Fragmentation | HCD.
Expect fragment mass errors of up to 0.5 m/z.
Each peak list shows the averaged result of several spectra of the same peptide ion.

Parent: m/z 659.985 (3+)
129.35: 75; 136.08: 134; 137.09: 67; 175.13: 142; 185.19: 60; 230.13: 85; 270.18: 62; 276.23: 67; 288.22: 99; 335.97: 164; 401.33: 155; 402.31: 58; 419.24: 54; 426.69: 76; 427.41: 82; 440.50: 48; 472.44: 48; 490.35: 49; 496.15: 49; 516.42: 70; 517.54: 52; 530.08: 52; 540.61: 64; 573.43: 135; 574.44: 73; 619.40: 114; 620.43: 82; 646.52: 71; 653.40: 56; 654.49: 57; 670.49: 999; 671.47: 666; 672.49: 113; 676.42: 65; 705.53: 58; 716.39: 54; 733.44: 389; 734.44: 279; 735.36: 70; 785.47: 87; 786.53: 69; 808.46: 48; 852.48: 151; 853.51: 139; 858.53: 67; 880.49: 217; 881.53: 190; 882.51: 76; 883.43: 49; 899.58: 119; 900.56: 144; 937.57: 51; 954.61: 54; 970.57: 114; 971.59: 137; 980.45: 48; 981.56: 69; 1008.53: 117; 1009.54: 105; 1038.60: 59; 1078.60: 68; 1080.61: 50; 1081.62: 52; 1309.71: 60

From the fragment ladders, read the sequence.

At charge 3+, a precursor m/z of 659.985 gives a neutral mass of 1976.933 Da.

y series, C-terminal residue first, counted from water plus a proton (19.018):
y1 175.13: +156.11 = R
y2 288.22: +113.09 = L/I
y3 401.33: +113.11 = L/I
y4 516.42: +115.09 = D
y5 573.43: +57.01 = G
y6 670.49: +97.06 = P
y7 785.47: +114.98 = D
y8 899.58: +114.11 = N
y9 970.57: +70.99 = A
Final y -> MH+: 1007.37 = an unread stretch

Starting from a proton (1.007), the b series reads from the N-terminus:
b(n) 419.24: +418.23 = an unread stretch
b(n) 490.35: +71.11 = A
b(n) 619.40: +129.05 = E
b(n) 676.42: +57.02 = G
b(n) 733.44: +57.02 = G
b(n) 880.49: +147.05 = F
b(n) 1008.53: +128.04 = K/Q

These singly charged ions give only part of the sequence: {418.23}AEGGF(K/Q)ANDPGDLLR. Each L may be isoleucine.

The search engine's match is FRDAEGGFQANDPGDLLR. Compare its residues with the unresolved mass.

Gap 418.23 -> FRD (418.196)
Total: 1976.934 Da calculated, 1976.933 Da from the precursor.

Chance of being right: 0.99
Peak labels:
y6: 670.49
b7: 733.44
b8: 880.49
y6++: 335.97
y3: 401.33
a8: 852.48
y1: 175.13
y5: 573.43
y8: 899.58
b9: 1008.53
b5: 619.40
y9: 970.57
y2: 288.22
y7: 785.47
y4: 516.42
a2: 276.23
b6: 676.42
y2-H2O: 270.18
y6-NH3: 653.40
b7-NH3: 716.39
b3: 419.24
y10-NH3: 1081.62
y10-H2O: 1080.61
b4: 490.35